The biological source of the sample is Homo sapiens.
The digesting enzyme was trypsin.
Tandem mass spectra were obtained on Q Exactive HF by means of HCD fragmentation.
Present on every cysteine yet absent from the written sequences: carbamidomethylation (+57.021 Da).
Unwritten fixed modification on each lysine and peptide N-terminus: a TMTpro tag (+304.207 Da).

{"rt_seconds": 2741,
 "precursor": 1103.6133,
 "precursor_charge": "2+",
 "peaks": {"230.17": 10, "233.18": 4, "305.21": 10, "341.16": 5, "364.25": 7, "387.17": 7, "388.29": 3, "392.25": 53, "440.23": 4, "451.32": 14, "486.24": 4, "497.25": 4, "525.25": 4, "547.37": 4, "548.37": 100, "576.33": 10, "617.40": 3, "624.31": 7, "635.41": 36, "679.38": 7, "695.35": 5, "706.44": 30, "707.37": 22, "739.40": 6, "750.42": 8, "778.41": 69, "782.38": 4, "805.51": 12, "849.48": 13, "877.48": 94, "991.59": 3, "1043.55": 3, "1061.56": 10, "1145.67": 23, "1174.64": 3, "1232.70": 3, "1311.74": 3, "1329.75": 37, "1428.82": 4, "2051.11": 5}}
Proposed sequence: SPSMAVPSPGWVASPK
Estimated probability: 99%
Close rivals: n/a
Modifications: only the fixed ones; Mass error: +0.3 ppm; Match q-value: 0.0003; Protein match: B-cell CLL/lymphoma 9-like protein (BCL9L, Q86UU0); Protein positions: 997-1012; Species: Homo sapiens; Measured neutral mass: 2205.212 Da; Order taken from the database: P2-S3, P9-G10
Ions assigned:
mz,ion
548.37,y2
877.48,b6
778.41,b5
392.25,b1
1329.75,y10
635.41,y3
706.44,y4
1145.67,y8
707.37,b4
451.32,y1
849.48,a6
805.51,y5
1061.56,b8
305.21,cleaved tag
576.33,b3
750.42,a5
679.38,a4
624.31,PSPGWV internal
387.17,PSMA internal
364.25,a1
341.16,PGW internal
525.25,PSPGW internal
486.24,PSMAV internal
1428.82,y11
440.23,PGWV internal
991.59,y6
1311.74,y10-H2O
617.40,y3-H2O
1232.70,y9
1043.55,b8-H2O